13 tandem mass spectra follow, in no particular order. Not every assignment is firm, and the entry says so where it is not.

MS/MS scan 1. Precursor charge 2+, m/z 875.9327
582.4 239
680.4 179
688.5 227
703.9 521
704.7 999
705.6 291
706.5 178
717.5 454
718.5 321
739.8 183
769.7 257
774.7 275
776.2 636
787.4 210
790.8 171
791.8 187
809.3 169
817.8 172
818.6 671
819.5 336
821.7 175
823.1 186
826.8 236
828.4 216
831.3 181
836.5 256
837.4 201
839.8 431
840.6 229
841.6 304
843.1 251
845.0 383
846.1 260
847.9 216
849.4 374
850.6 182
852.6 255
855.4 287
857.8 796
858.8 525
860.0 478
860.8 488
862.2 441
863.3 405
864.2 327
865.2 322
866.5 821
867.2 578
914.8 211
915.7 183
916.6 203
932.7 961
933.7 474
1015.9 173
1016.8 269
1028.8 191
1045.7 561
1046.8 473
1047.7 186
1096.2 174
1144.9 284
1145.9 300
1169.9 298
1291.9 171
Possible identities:
* LTDEFVINTPDEGATK picked at isotope +1 (70%)
* none of these (30%)
Fragment assignments:
582.4 239 ?
680.4 179 ?
688.5 227 ?
703.9 521 ?
704.7 999 ?
705.6 291 ?
706.5 178 ?
717.5 454 y7
718.5 321 ?
739.8 183 ?
769.7 257 ?
774.7 275 ?
776.2 636 ?
787.4 210 ?
790.8 171 ?
791.8 187 ?
809.3 169 ?
817.8 172 ?
818.6 671 b7 or y8
819.5 336 ?
821.7 175 ?
823.1 186 ?
826.8 236 ?
828.4 216 ?
831.3 181 ?
836.5 256 ?
837.4 201 ?
839.8 431 ?
840.6 229 ?
841.6 304 ?
843.1 251 ?
845.0 383 ?
846.1 260 ?
847.9 216 ?
849.4 374 ?
850.6 182 ?
852.6 255 ?
855.4 287 ?
857.8 796 ?
858.8 525 ?
860.0 478 ?
860.8 488 ?
862.2 441 ?
863.3 405 ?
864.2 327 ?
865.2 322 ?
866.5 821 parent-18^2
867.2 578 ?
914.8 211 ?
915.7 183 ?
916.6 203 ?
932.7 961 y9 or b8
933.7 474 ?
1015.9 173 ?
1016.8 269 ?
1028.8 191 ?
1045.7 561 y10
1046.8 473 y10 iso1
1047.7 186 ?
1096.2 174 ?
1144.9 284 y11
1145.9 300 ?
1169.9 298 ?
1291.9 171 y12

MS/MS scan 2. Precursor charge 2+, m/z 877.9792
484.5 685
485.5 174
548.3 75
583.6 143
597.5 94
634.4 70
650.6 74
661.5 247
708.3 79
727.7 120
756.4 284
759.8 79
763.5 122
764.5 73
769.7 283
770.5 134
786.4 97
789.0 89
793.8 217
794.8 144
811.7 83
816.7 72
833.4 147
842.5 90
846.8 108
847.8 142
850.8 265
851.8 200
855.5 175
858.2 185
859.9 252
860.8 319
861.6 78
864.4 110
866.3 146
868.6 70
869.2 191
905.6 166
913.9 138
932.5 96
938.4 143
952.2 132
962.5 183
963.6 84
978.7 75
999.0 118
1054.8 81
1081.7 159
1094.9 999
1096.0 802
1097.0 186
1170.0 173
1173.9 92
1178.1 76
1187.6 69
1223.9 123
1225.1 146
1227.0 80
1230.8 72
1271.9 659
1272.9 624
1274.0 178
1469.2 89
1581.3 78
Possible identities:
* IAW(diox)EEPFGPIVPVIR (75%)
* none of these (25%)
Fragment assignments:
484.5 685 y4
485.5 174 y4 iso1
548.3 75 y10^2
583.6 143 y5
597.5 94 ?
634.4 70 ?
650.6 74 ?
661.5 247 b5
708.3 79 ?
727.7 120 ?
756.4 284 ?
759.8 79 ?
763.5 122 ?
764.5 73 ?
769.7 283 ?
770.5 134 ?
786.4 97 ?
789.0 89 ?
793.8 217 y7
794.8 144 y7 iso1
811.7 83 ?
816.7 72 ?
833.4 147 ?
842.5 90 ?
846.8 108 ?
847.8 142 ?
850.8 265 y8
851.8 200 ?
855.5 175 ?
858.2 185 ?
859.9 252 ?
860.8 319 ?
861.6 78 ?
864.4 110 ?
866.3 146 ?
868.6 70 ?
869.2 191 parent-18^2
905.6 166 b7
913.9 138 ?
932.5 96 ?
938.4 143 ?
952.2 132 ?
962.5 183 b8
963.6 84 b8 iso1
978.7 75 ?
999.0 118 ?
1054.8 81 ?
1081.7 159 ?
1094.9 999 y10
1096.0 802 y10 iso1
1097.0 186 ?
1170.0 173 ?
1173.9 92 ?
1178.1 76 ?
1187.6 69 ?
1223.9 123 y11
1225.1 146 ?
1227.0 80 ?
1230.8 72 ?
1271.9 659 b11
1272.9 624 b11 iso1
1274.0 178 ?
1469.2 89 ?
1581.3 78 ?

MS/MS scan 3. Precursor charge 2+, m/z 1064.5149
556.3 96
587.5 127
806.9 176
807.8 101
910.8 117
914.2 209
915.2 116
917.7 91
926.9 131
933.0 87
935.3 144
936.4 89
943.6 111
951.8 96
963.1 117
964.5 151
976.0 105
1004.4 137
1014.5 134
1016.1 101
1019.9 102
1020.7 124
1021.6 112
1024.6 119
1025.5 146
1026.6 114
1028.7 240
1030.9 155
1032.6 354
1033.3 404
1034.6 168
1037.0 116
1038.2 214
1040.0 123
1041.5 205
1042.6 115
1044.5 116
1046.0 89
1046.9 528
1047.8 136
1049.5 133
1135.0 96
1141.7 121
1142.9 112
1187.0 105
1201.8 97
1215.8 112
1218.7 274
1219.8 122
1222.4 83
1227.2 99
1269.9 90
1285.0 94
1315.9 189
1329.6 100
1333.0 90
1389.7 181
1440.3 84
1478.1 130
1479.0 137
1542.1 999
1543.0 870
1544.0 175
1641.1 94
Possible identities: unassigned

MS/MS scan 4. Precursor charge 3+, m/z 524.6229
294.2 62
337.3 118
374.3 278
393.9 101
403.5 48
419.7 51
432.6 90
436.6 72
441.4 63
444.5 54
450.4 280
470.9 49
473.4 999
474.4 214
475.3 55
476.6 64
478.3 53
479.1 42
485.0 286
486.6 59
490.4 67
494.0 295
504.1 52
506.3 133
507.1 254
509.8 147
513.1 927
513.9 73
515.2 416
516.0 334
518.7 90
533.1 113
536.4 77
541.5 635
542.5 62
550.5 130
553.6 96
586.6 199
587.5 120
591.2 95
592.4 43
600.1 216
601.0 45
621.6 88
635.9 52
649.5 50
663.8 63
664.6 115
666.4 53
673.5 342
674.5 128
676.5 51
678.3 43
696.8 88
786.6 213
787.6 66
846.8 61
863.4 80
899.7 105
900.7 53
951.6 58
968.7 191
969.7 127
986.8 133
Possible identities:
* W(diox)GDKPVALSIVQAR (80%)
* none of these (20%)
Fragment assignments:
294.2 62 ?
337.3 118 y6^2
374.3 278 y3
393.9 101 b7^2 or y7^2
403.5 48 ?
419.7 51 ?
432.6 90 ?
436.6 72 ?
441.4 63 ?
444.5 54 ?
450.4 280 b8^2
470.9 49 ?
473.4 999 y4
474.4 214 y4 iso1
475.3 55 ?
476.6 64 ?
478.3 53 ?
479.1 42 ?
485.0 286 b9-18^2
486.6 59 ?
490.4 67 ?
494.0 295 b9^2
504.1 52 ?
506.3 133 ?
507.1 254 ?
509.8 147 ?
513.1 927 ?
513.9 73 ?
515.2 416 ?
516.0 334 ?
518.7 90 ?
533.1 113 ?
536.4 77 ?
541.5 635 b10-18^2
542.5 62 ?
550.5 130 b10^2
553.6 96 ?
586.6 199 y5
587.5 120 ?
591.2 95 ?
592.4 43 ?
600.1 216 b11^2
601.0 45 ?
621.6 88 ?
635.9 52 ?
649.5 50 ?
663.8 63 ?
664.6 115 ?
666.4 53 ?
673.5 342 y6
674.5 128 y6 iso1
676.5 51 ?
678.3 43 ?
696.8 88 ?
786.6 213 b7 or y7
787.6 66 ?
846.8 61 ?
863.4 80 ?
899.7 105 b8
900.7 53 b8 iso1
951.6 58 ?
968.7 191 ?
969.7 127 ?
986.8 133 ?

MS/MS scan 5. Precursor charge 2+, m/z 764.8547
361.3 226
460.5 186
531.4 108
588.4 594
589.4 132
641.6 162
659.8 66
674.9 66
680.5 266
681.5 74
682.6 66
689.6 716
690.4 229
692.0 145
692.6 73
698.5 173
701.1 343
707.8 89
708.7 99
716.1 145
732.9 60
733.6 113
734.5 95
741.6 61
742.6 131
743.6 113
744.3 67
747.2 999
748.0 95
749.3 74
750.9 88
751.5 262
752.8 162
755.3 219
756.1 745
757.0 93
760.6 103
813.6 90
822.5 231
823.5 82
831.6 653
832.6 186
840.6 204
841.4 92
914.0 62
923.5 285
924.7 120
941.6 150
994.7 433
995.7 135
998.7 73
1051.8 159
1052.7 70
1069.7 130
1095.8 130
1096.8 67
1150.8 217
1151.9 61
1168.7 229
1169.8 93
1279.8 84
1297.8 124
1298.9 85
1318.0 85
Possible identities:
* GASW(diox)TYAATGAVEGR (85%)
* none of these (15%)
Error: -0.4 ppm
Fragment assignments:
361.3 226 y3
460.5 186 y4
531.4 108 y5
588.4 594 y6
589.4 132 y6 iso1
641.6 162 ?
659.8 66 ?
674.9 66 ?
680.5 266 b6-18
681.5 74 ?
682.6 66 ?
689.6 716 y7
690.4 229 y7 iso1
692.0 145 ?
692.6 73 ?
698.5 173 b6
701.1 343 y13^2
707.8 89 ?
708.7 99 ?
716.1 145 ?
732.9 60 ?
733.6 113 ?
734.5 95 ?
741.6 61 a7
742.6 131 y8-18
743.6 113 ?
744.3 67 ?
747.2 999 ?
748.0 95 ?
749.3 74 ?
750.9 88 ?
751.5 262 b7-18
752.8 162 ?
755.3 219 ?
756.1 745 parent-18^2
757.0 93 ?
760.6 103 y8
813.6 90 y9-18
822.5 231 b8-18
823.5 82 b8-18 iso1
831.6 653 y9
832.6 186 y9 iso1
840.6 204 b8
841.4 92 b8 iso1
914.0 62 ?
923.5 285 b9-18
924.7 120 b9-18 iso1
941.6 150 b9
994.7 433 y10
995.7 135 y10 iso1
998.7 73 b10
1051.8 159 ?
1052.7 70 ?
1069.7 130 b11
1095.8 130 y11
1096.8 67 y11 iso1
1150.8 217 b12-18
1151.9 61 b12-18 iso1
1168.7 229 b12
1169.8 93 b12 iso1
1279.8 84 b13-18
1297.8 124 b13
1298.9 85 b13 iso1
1318.0 85 ?

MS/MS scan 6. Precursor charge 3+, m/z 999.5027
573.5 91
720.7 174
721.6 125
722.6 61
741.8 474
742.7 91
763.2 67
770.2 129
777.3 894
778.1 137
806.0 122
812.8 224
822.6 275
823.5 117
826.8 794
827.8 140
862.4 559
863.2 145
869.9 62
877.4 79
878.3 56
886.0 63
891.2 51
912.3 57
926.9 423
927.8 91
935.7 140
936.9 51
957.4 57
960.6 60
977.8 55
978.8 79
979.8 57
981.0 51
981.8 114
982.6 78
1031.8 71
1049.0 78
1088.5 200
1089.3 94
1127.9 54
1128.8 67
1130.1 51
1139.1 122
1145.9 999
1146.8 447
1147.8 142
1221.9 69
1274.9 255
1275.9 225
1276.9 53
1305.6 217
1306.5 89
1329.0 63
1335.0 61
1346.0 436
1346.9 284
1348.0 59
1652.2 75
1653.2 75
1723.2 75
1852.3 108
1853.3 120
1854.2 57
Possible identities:
* IVLAASGVDHEELM(ox)AVAEPLLTDW(diox)PSGK (35%)
* none of these (65%)
Fragment assignments:
573.5 91 y10^2
720.7 174 ?
721.6 125 y6
722.6 61 y6 iso1
741.8 474 b14^2
742.7 91 ?
763.2 67 ?
770.2 129 ?
777.3 894 b15^2
778.1 137 ?
806.0 122 ?
812.8 224 ?
822.6 275 y7
823.5 117 y7 iso1
826.8 794 b16^2
827.8 140 ?
862.4 559 b17^2
863.2 145 ?
869.9 62 ?
877.4 79 ?
878.3 56 ?
886.0 63 ?
891.2 51 ?
912.3 57 ?
926.9 423 b18^2
927.8 91 ?
935.7 140 y8
936.9 51 y8 iso1
957.4 57 ?
960.6 60 ?
977.8 55 ?
978.8 79 ?
979.8 57 ?
981.0 51 ?
981.8 114 ?
982.6 78 ?
1031.8 71 ?
1049.0 78 ?
1088.5 200 b21^2
1089.3 94 ?
1127.9 54 y10-18
1128.8 67 y10-17
1130.1 51 ?
1139.1 122 b22^2
1145.9 999 y10
1146.8 447 y10 iso1
1147.8 142 ?
1221.9 69 ?
1274.9 255 y11
1275.9 225 y11 iso1
1276.9 53 ?
1305.6 217 b24^2
1306.5 89 ?
1329.0 63 y12-17
1335.0 61 b13
1346.0 436 y12
1346.9 284 y12 iso1
1348.0 59 ?
1652.2 75 b16
1653.2 75 b16 iso1
1723.2 75 b17
1852.3 108 ?
1853.3 120 ?
1854.2 57 ?

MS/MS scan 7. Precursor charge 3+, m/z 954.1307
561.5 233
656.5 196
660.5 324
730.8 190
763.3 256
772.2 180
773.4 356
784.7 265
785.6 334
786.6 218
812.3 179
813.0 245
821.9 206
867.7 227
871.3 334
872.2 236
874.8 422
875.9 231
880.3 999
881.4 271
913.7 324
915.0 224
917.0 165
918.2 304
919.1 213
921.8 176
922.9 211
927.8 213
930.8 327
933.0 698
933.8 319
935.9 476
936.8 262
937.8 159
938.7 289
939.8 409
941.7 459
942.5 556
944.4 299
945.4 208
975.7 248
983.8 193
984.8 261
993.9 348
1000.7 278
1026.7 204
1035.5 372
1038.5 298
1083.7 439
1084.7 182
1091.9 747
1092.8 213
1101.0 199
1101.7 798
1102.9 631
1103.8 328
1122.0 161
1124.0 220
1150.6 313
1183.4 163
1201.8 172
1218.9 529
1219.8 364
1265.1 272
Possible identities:
* APADSTLEQSTPEQ(deam)SVDQTTIVDLGEK (60%)
* APADSTLEQSTPEQSVDQTTIVDLGEK picked at isotope +1 (15%)
* APADSTLEQSTPEQSVDQ(deam)TTIVDLGEK (10%)
* none of these (15%)
Fragment assignments under the best match:
561.5 233 y5
656.5 196 b7
660.5 324 y6
730.8 190 ?
763.3 256 ?
772.2 180 ?
773.4 356 ?
784.7 265 ?
785.6 334 b8
786.6 218 b8 iso1
812.3 179 ?
813.0 245 ?
821.9 206 b16^2
867.7 227 ?
871.3 334 ?
872.2 236 ?
874.8 422 y8
875.9 231 y8 iso1
880.3 999 ?
881.4 271 ?
913.7 324 b9
915.0 224 ?
917.0 165 ?
918.2 304 ?
919.1 213 ?
921.8 176 ?
922.9 211 ?
927.8 213 ?
930.8 327 ?
933.0 698 ?
933.8 319 ?
935.9 476 ?
936.8 262 ?
937.8 159 ?
938.7 289 ?
939.8 409 ?
941.7 459 ?
942.5 556 ?
944.4 299 ?
945.4 208 ?
975.7 248 y9
983.8 193 ?
984.8 261 ?
993.9 348 ?
1000.7 278 b10
1026.7 204 ?
1035.5 372 ?
1038.5 298 ?
1083.7 439 ?
1084.7 182 ?
1091.9 747 ?
1092.8 213 ?
1101.0 199 ?
1101.7 798 b11
1102.9 631 b11 iso1
1103.8 328 ?
1122.0 161 ?
1124.0 220 ?
1150.6 313 ?
1183.4 163 ?
1201.8 172 ?
1218.9 529 y11
1219.8 364 y11 iso1
1265.1 272 ?

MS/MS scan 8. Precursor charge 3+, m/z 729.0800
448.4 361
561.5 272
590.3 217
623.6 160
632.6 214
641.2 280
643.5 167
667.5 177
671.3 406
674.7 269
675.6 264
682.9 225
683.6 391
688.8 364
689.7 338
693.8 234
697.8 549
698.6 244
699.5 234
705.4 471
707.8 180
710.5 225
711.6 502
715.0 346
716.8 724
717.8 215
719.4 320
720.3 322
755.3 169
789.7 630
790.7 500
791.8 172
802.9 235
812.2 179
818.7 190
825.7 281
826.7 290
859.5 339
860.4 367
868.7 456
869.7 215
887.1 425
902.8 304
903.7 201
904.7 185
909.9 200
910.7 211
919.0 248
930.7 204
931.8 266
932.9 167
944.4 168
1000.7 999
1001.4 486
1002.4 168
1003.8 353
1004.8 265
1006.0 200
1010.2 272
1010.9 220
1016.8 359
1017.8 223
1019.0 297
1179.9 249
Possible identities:
* KLNTFTIGGAYNLDLLTTVK picked at isotope +3 (60%)
* KLNTFTIGGAYN(deam)LDLLTTVK picked at isotope +2 (25%)
* KLN(deam)TFTIGGAYNLDLLTTVK picked at isotope +2 (10%)
Fragment assignments under the best match:
448.4 361 y4
561.5 272 y5
590.3 217 ?
623.6 160 ?
632.6 214 ?
641.2 280 b12^2
643.5 167 ?
667.5 177 ?
671.3 406 ?
674.7 269 y6
675.6 264 ?
682.9 225 ?
683.6 391 ?
688.8 364 ?
689.7 338 ?
693.8 234 ?
697.8 549 b13^2
698.6 244 ?
699.5 234 ?
705.4 471 ?
707.8 180 ?
710.5 225 ?
711.6 502 ?
715.0 346 ?
716.8 724 ?
717.8 215 ?
719.4 320 ?
720.3 322 ?
755.3 169 b14^2
789.7 630 y7
790.7 500 ?
791.8 172 ?
802.9 235 ?
812.2 179 ?
818.7 190 b7
825.7 281 ?
826.7 290 ?
859.5 339 ?
860.4 367 ?
868.7 456 ?
869.7 215 ?
887.1 425 ?
902.8 304 y8
903.7 201 y8 iso1
904.7 185 ?
909.9 200 ?
910.7 211 ?
919.0 248 ?
930.7 204 ?
931.8 266 ?
932.9 167 ?
944.4 168 ?
1000.7 999 ?
1001.4 486 ?
1002.4 168 ?
1003.8 353 b10
1004.8 265 b10 iso1
1006.0 200 ?
1010.2 272 ?
1010.9 220 ?
1016.8 359 y9
1017.8 223 y9 iso1
1019.0 297 b19^2 or y19-18^2
1179.9 249 y10

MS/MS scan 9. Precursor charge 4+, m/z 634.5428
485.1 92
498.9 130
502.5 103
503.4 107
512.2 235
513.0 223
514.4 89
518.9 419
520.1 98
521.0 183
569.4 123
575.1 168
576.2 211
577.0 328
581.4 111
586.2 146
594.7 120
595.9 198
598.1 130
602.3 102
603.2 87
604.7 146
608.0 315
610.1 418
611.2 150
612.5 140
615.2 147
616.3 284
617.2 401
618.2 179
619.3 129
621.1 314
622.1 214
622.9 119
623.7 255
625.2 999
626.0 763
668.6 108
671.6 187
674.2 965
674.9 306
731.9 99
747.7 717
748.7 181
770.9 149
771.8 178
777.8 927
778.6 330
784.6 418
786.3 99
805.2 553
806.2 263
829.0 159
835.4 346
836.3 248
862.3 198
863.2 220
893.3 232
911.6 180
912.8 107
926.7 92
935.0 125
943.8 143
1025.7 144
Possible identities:
* EGHPVQYNDFGAFQDKDFYQK picked at isotope +2 (30%)
* EGHPVQYNDFGAFQDKDFYQ(deam)K picked at isotope +1 (15%)
* none of these (55%)
Fragment assignments under the best match:
485.1 92 ?
498.9 130 ?
502.5 103 ?
503.4 107 ?
512.2 235 ?
513.0 223 ?
514.4 89 ?
518.9 419 ?
520.1 98 ?
521.0 183 b9^2
569.4 123 ?
575.1 168 ?
576.2 211 ?
577.0 328 ?
581.4 111 ?
586.2 146 ?
594.7 120 ?
595.9 198 ?
598.1 130 ?
602.3 102 ?
603.2 87 ?
604.7 146 ?
608.0 315 ?
610.1 418 y9^2
611.2 150 ?
612.5 140 ?
615.2 147 ?
616.3 284 ?
617.2 401 ?
618.2 179 ?
619.3 129 ?
621.1 314 ?
622.1 214 ?
622.9 119 ?
623.7 255 ?
625.2 999 ?
626.0 763 ?
668.6 108 ?
671.6 187 ?
674.2 965 y11^2
674.9 306 ?
731.9 99 b13^2
747.7 717 y12^2
748.7 181 ?
770.9 149 ?
771.8 178 ?
777.8 927 ?
778.6 330 ?
784.6 418 ?
786.3 99 ?
805.2 553 y13^2
806.2 263 ?
829.0 159 ?
835.4 346 ?
836.3 248 ?
862.3 198 ?
863.2 220 ?
893.3 232 ?
911.6 180 ?
912.8 107 ?
926.7 92 ?
935.0 125 ?
943.8 143 ?
1025.7 144 ?

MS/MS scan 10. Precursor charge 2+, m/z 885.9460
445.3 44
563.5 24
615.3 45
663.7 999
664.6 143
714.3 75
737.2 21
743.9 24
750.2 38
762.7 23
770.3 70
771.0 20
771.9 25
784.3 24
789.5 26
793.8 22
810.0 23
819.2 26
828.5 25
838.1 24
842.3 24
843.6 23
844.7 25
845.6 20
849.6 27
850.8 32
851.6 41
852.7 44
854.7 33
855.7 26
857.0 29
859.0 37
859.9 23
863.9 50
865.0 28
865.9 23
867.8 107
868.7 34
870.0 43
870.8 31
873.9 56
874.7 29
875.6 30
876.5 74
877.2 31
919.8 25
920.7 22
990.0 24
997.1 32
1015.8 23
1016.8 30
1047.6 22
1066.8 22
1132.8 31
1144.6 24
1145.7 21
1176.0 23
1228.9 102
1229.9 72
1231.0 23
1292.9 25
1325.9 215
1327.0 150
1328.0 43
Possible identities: none found

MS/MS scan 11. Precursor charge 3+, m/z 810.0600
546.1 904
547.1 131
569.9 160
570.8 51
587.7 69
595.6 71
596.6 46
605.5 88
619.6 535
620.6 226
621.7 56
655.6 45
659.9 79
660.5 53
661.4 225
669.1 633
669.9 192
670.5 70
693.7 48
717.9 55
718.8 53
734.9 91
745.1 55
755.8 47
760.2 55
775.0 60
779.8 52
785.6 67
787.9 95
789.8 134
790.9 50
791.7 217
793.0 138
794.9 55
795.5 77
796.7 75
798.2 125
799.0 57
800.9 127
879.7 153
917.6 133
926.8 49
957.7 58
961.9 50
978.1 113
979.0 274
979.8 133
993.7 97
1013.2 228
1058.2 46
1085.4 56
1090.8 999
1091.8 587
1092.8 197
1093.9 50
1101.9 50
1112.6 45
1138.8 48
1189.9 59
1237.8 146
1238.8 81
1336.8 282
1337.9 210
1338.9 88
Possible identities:
* M(ox)DSHLYPDYVVPPTYDSLLGK picked at isotope +2 (45%)
* none of these (55%)
Fragment assignments:
546.1 904 y10^2
547.1 131 ?
569.9 160 b9^2
570.8 51 ?
587.7 69 ?
595.6 71 y11^2
596.6 46 ?
605.5 88 ?
619.6 535 b10^2
620.6 226 ?
621.7 56 ?
655.6 45 ?
659.9 79 ?
660.5 53 ?
661.4 225 ?
669.1 633 b11^2
669.9 192 ?
670.5 70 ?
693.7 48 ?
717.9 55 ?
718.8 53 ?
734.9 91 ?
745.1 55 ?
755.8 47 ?
760.2 55 ?
775.0 60 ?
779.8 52 ?
785.6 67 ?
787.9 95 ?
789.8 134 ?
790.9 50 ?
791.7 217 ?
793.0 138 ?
794.9 55 ?
795.5 77 y7
796.7 75 ?
798.2 125 ?
799.0 57 ?
800.9 127 ?
879.7 153 y8-17
917.6 133 ?
926.8 49 ?
957.7 58 ?
961.9 50 ?
978.1 113 ?
979.0 274 ?
979.8 133 ?
993.7 97 y9
1013.2 228 ?
1058.2 46 ?
1085.4 56 ?
1090.8 999 y10
1091.8 587 y10 iso1
1092.8 197 ?
1093.9 50 ?
1101.9 50 ?
1112.6 45 ?
1138.8 48 b9
1189.9 59 y11
1237.8 146 b10
1238.8 81 b10 iso1
1336.8 282 b11
1337.9 210 b11 iso1
1338.9 88 ?

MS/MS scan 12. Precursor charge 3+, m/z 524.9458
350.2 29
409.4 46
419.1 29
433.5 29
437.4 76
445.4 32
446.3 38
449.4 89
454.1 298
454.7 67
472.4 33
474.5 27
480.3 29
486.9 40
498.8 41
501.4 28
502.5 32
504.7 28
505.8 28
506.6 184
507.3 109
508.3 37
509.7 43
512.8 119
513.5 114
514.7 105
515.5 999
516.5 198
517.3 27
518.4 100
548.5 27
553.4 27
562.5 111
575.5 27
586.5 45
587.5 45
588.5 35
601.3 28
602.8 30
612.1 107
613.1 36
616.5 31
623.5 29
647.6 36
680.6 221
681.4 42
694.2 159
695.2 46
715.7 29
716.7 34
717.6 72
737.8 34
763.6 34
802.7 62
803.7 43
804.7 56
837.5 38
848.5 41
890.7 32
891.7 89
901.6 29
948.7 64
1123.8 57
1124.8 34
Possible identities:
* LVHVPESYVHTYK picked at isotope +1 (95%)
Fragment assignments:
350.2 29 b3
409.4 46 ?
419.1 29 ?
433.5 29 ?
437.4 76 ?
445.4 32 ?
446.3 38 ?
449.4 89 y7^2 or b4
454.1 298 y11^3 or b8-18^2
454.7 67 ?
472.4 33 ?
474.5 27 ?
480.3 29 ?
486.9 40 ?
498.8 41 ?
501.4 28 ?
502.5 32 ?
504.7 28 ?
505.8 28 ?
506.6 184 ?
507.3 109 ?
508.3 37 ?
509.7 43 ?
512.8 119 b9^2
513.5 114 ?
514.7 105 ?
515.5 999 ?
516.5 198 ?
517.3 27 ?
518.4 100 ?
548.5 27 ?
553.4 27 ?
562.5 111 y9^2
575.5 27 ?
586.5 45 ?
587.5 45 ?
588.5 35 ?
601.3 28 ?
602.8 30 ?
612.1 107 y10^2
613.1 36 ?
616.5 31 ?
623.5 29 ?
647.6 36 ?
680.6 221 y11^2
681.4 42 ?
694.2 159 ?
695.2 46 ?
715.7 29 ?
716.7 34 ?
717.6 72 ?
737.8 34 ?
763.6 34 ?
802.7 62 ?
803.7 43 ?
804.7 56 ?
837.5 38 ?
848.5 41 ?
890.7 32 ?
891.7 89 ?
901.6 29 ?
948.7 64 ?
1123.8 57 ?
1124.8 34 ?

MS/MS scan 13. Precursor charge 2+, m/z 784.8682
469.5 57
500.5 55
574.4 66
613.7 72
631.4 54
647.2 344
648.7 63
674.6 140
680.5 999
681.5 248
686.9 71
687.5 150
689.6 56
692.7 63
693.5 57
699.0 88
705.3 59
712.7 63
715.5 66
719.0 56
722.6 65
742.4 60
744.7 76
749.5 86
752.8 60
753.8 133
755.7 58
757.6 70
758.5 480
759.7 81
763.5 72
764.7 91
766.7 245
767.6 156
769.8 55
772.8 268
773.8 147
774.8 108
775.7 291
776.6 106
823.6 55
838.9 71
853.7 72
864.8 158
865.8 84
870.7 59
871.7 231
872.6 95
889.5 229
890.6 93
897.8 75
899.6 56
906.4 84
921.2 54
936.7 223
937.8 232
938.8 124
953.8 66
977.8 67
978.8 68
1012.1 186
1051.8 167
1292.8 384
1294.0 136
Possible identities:
* EM(ox)PW(diox)LAIPFSDSK (40%)
* none of these (60%)
Fragment assignments:
469.5 57 ?
500.5 55 ?
574.4 66 b4-18
613.7 72 ?
631.4 54 ?
647.2 344 y11^2
648.7 63 ?
674.6 140 ?
680.5 999 y6
681.5 248 y6 iso1
686.9 71 ?
687.5 150 b5-18
689.6 56 ?
692.7 63 ?
693.5 57 ?
699.0 88 ?
705.3 59 ?
712.7 63 ?
715.5 66 ?
719.0 56 ?
722.6 65 ?
742.4 60 ?
744.7 76 ?
749.5 86 ?
752.8 60 ?
753.8 133 ?
755.7 58 ?
757.6 70 ?
758.5 480 b6-18
759.7 81 b6-18 iso1
763.5 72 ?
764.7 91 ?
766.7 245 ?
767.6 156 ?
769.8 55 ?
772.8 268 ?
773.8 147 ?
774.8 108 ?
775.7 291 ?
776.6 106 ?
823.6 55 ?
838.9 71 ?
853.7 72 ?
864.8 158 ?
865.8 84 ?
870.7 59 ?
871.7 231 ?
872.6 95 ?
889.5 229 b7
890.6 93 b7 iso1
897.8 75 ?
899.6 56 ?
906.4 84 ?
921.2 54 ?
936.7 223 ?
937.8 232 ?
938.8 124 ?
953.8 66 ?
977.8 67 y9
978.8 68 ?
1012.1 186 ?
1051.8 167 ?
1292.8 384 y11
1294.0 136 y11 iso1

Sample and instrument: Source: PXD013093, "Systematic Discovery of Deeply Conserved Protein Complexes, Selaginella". Species sampled: Selaginella moellendorffii. The peptides result from digestion with trypsin. Acquisition was done on Orbitrap Fusion Lumos. Fragment m/z values are accurate only to about 0.5.